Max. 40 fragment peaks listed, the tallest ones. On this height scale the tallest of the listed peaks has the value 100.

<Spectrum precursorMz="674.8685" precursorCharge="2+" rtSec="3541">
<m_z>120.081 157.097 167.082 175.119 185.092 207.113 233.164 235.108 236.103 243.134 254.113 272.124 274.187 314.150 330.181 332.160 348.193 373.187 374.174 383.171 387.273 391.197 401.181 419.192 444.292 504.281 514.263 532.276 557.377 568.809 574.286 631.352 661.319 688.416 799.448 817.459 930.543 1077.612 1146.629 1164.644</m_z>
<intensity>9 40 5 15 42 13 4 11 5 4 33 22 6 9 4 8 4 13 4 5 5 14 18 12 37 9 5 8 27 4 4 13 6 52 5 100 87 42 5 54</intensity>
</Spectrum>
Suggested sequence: SPSFLEMLGLVR
Match confidence: 99%
Competing matches: n/a
Mass error: +0.3 ppm | Backbone bonds with an ion: 11 of 11 | Protein: Paraneoplastic antigen-like protein 6A (PNMA6A, P0CW24) | Species: Homo sapiens | Precursor neutral mass: 1347.722 Da
Fragment annotation: 175.119 -> y1, 274.187 -> y2, 387.273 -> y3, 444.292 -> y4, 557.377 -> y5, 688.416 -> y6, 817.459 -> y7, 930.543 -> y8, 1077.612 -> y9, 1164.644 -> y10, 631.352 -> y11++, 185.092 -> b2, 272.124 -> b3, 419.192 -> b4, 532.276 -> b5, 661.319 -> b6, 799.448 -> y7-H2O, 1146.629 -> y10-H2O, 167.082 -> b2-H2O, 254.113 -> b3-H2O, 401.181 -> b4-H2O, 514.263 -> b5-H2O, 157.097 -> a2, 391.197 -> a4, 504.281 -> a5, 207.113 -> int. SF-CO, 235.108 -> int. SF, 243.134 -> int. LE, 314.150 -> int. PSF-H2O, 330.181 -> int. SFL-H2O, 332.160 -> int. PSF, 348.193 -> int. SFL, 374.174 -> int. LEM, 574.286 -> int. PSFLE, 120.081 -> Imm-F

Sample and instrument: The biological material was derived from Homo sapiens. The proteins had been digested by trypsin. Fragmentation by HCD.